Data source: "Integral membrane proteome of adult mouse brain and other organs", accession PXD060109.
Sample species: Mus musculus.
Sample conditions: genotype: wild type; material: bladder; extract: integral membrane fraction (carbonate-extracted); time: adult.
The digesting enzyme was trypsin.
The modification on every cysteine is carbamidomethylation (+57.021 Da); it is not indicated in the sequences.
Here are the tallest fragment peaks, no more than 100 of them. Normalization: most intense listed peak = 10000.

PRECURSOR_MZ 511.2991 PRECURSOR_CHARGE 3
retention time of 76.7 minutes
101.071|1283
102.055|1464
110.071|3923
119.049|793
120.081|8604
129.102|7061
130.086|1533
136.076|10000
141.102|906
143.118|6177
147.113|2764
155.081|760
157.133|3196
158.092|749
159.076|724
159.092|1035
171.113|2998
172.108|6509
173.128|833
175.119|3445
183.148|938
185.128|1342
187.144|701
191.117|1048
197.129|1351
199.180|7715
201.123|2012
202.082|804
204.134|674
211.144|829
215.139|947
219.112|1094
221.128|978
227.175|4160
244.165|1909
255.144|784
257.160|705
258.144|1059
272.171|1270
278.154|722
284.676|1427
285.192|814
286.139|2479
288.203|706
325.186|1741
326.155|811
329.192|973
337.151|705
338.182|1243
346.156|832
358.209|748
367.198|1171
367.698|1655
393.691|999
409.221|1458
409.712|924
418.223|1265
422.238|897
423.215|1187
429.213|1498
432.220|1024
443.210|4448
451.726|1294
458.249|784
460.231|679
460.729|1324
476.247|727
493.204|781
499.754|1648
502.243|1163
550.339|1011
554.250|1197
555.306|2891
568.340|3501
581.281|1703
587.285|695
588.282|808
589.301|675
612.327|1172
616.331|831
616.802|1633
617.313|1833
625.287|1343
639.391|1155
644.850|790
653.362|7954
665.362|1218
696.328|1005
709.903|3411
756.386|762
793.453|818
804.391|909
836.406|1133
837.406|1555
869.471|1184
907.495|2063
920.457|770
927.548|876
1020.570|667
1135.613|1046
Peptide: IIGIDINKDKFQK
Estimated confidence: 99%
Matched intensity: 32% | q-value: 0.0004 | Species: Mus musculus | Neutral mass: 1530.875 Da | Residues the ladder does not order: G3-I4, F11-Q12
Assignments:
101.071,immonium Q
120.081,immonium F
129.102,y1-H2O
130.086,y1-NH3
147.113,y1
199.180,a2
227.175,b2
257.160,y2-H2O
258.144,y2-NH3
286.139,int GID
422.238,y3
550.339,y4
616.331,y10-NH3^2
644.850,y11-NH3^2
653.362,y11^2
665.362,y5
709.903,y12^2
793.453,y6
907.495,y7
1020.570,y8
1135.613,y9